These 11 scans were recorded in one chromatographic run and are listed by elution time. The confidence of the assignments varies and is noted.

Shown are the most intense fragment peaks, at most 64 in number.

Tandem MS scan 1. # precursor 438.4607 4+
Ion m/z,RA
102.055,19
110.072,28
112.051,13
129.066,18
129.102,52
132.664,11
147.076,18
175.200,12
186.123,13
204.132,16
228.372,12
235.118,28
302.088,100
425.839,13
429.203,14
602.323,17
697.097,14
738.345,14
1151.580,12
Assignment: none found

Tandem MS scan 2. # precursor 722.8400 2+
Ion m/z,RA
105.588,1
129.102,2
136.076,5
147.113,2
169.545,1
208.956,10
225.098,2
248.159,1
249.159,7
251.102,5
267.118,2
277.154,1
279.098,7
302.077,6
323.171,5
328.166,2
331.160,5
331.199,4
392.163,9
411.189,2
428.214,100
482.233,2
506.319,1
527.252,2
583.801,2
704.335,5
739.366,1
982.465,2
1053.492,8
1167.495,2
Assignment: DYIANEKESGYR, very likely
Ions assigned: 136.076: Y immonium, 251.102: a2, 279.098: b2, 482.233: y4, 527.252: y9(2+), 583.801: y10(2+), 739.366: y6, 982.465: y8, 1053.492: y9

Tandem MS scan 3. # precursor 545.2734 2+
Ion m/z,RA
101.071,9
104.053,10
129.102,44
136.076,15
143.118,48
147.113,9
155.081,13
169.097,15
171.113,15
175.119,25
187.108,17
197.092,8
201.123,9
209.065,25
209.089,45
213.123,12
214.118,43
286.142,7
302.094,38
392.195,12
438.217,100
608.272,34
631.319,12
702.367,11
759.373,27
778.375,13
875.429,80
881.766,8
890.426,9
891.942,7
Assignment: unassigned

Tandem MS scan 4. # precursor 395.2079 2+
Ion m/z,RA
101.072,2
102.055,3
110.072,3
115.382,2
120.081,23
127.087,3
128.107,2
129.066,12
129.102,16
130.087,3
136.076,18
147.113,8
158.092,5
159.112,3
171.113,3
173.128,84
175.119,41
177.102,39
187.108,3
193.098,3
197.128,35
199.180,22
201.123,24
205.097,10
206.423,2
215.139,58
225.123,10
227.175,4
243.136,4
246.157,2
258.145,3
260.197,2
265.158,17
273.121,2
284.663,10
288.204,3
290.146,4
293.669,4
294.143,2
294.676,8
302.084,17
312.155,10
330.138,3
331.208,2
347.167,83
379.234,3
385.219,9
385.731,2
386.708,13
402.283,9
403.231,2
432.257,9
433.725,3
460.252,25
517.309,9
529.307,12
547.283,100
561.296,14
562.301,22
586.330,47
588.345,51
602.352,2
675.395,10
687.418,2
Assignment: EISLGDR, very likely
Ions assigned: 102.055: a1, 158.092: y1-NH3, 175.119: y1, 215.139: a2, 225.123: b2-H2O, 243.136: b2, 258.145: internal SLG, 273.121: y2-NH3, 290.146: y2, 312.155: b3-H2O, 330.138: y3-NH3, 347.167: y3, 460.252: y4, 547.283: y5

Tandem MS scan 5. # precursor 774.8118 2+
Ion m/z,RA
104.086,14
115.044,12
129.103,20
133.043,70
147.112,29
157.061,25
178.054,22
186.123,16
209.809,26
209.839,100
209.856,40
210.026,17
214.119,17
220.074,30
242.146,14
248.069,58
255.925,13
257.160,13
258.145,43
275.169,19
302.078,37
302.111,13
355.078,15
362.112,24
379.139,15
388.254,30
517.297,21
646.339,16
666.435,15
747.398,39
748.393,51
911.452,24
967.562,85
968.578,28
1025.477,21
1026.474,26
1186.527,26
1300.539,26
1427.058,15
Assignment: not identified
A peptide near this m/z would explain some peaks: C(cam)SNC(cam)DYTEEIQK (2+, m/z 773.81): 147.112: y1, 248.069: b2, 275.169: y2, 362.112: b3, 388.254: y3, 517.297: y4, 646.339: y5, 1025.477: y8

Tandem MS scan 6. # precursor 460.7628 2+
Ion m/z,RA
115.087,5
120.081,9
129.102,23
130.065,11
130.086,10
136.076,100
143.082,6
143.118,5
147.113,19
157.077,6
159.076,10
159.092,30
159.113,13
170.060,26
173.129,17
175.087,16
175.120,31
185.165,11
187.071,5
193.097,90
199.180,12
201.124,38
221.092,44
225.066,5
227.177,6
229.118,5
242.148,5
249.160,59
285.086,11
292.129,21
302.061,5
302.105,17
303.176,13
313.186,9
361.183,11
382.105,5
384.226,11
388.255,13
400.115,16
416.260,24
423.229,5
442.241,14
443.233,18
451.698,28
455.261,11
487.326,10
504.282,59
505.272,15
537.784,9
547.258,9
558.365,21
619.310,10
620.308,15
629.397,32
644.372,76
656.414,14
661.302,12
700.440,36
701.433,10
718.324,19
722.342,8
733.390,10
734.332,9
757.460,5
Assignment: YGNVINIK, toss-up
Ions assigned: 129.102: y1-H2O, 130.086: y1-NH3, 136.076: Y immonium, 147.113: y1, 193.097: a2, 221.092: b2, 384.226: internal GNVI, 487.326: y4, 700.440: y6, 757.460: y7

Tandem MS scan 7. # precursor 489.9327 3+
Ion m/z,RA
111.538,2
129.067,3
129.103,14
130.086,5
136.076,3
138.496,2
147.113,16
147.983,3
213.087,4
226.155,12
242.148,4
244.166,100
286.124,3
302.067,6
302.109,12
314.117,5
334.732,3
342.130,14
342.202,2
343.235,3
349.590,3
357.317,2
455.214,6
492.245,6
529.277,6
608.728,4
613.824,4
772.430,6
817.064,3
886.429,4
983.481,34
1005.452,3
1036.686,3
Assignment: AGIPDEIWKVDPK, very likely
Ions assigned: 129.067: b2, 129.103: y1-H2O, 130.086: y1-NH3, 147.113: y1, 213.087: internal PD, 226.155: y2-H2O, 242.148: b3, 244.166: y2, 342.130: internal PDE, 455.214: internal IPDE, 529.277: internal WKVD, 613.824: y10(2+), 772.430: y6

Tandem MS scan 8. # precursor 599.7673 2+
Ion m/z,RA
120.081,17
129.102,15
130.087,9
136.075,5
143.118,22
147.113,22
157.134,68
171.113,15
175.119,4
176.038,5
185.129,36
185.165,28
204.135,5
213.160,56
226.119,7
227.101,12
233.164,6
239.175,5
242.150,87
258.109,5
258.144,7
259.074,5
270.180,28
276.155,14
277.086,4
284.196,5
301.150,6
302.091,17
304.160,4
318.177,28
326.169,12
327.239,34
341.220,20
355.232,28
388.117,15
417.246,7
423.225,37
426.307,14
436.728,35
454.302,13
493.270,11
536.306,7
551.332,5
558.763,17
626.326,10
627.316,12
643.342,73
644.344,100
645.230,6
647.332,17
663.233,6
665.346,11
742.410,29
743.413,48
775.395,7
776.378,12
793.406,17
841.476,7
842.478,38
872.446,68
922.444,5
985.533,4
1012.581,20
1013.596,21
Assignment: unknown
A peptide near this m/z would explain some peaks: ALGLVVPEVNGK (2+, m/z 598.36): 147.113: y1, 185.129: b2, 204.135: y2, 242.150: b3, 318.177: y3, 355.232: b4, 417.246: y4, 454.302: b5, 643.342: y6, 742.410: y7, 841.476: y8

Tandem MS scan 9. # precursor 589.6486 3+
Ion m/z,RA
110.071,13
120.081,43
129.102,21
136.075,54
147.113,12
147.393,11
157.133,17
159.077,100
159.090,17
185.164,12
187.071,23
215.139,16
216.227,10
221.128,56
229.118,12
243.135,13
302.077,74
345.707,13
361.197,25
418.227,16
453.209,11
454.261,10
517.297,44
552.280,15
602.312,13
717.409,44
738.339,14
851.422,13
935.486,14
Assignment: DATDVHVIAQSLVEAAK, very likely
Ions assigned: 110.071: H immonium, 129.102: y1-H2O, 147.113: y1, 159.077: a2, 187.071: b2, 418.227: y4, 453.209: internal TDVH, 517.297: y5, 717.409: y7, 738.339: b7, 851.422: b8

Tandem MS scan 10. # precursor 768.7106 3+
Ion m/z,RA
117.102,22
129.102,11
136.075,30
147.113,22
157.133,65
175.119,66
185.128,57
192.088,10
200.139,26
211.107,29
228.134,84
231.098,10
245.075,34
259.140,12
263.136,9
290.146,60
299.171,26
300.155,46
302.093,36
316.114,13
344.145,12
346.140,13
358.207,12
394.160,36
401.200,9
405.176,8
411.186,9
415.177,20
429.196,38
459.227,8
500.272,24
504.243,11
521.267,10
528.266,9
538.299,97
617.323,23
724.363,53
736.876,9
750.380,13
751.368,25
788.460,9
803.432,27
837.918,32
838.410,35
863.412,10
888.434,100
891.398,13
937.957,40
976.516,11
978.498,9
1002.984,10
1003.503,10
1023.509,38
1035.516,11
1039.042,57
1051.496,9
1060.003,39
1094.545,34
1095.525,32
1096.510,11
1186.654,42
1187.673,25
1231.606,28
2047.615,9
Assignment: not identified

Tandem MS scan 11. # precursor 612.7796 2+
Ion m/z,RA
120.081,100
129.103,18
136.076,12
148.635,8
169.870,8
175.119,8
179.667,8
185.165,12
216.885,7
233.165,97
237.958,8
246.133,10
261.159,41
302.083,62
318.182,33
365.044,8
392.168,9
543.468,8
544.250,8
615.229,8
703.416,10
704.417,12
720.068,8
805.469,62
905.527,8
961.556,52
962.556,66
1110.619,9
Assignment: no peptide assigned

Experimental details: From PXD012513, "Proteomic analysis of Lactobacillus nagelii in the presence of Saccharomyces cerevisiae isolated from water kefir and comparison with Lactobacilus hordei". Proteins were cut into peptides with trypsin. Mass spectrometer Q Exactive HF, fragmentation HCD.